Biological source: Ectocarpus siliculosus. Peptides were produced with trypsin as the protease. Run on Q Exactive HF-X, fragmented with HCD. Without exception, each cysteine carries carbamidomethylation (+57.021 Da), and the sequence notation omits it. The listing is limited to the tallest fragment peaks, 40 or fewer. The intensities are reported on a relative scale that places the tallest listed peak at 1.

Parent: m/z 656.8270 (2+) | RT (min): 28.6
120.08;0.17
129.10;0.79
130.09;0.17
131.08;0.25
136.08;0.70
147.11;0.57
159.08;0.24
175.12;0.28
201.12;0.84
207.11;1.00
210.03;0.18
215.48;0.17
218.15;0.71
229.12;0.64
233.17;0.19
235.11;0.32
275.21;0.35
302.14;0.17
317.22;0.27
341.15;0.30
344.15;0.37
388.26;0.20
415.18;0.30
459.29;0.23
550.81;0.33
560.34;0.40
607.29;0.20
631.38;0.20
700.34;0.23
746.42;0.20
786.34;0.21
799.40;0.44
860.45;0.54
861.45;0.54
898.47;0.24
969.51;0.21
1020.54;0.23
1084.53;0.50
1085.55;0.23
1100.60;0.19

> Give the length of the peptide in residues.
Number of residues: 11.

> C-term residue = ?
K, that is, lysine.

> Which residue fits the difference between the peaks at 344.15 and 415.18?
The two peaks differ by 71.03; this matches alanine (A), residue mass 71.04.

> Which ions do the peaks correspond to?
147.11	y1
275.21	y2
700.34	y5
799.40	y6
898.47	y7
969.51	y8
1084.53	y9
607.29	y10²⁺
229.12	b2
344.15	b3
415.18	b4
129.10	y1-H2O
130.09	y1-NH3
1020.54	y9-CH4SO
201.12	a2
136.08	imm Y

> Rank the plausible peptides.
VEDAVVM(ox)YDKK
Confidence: 0.99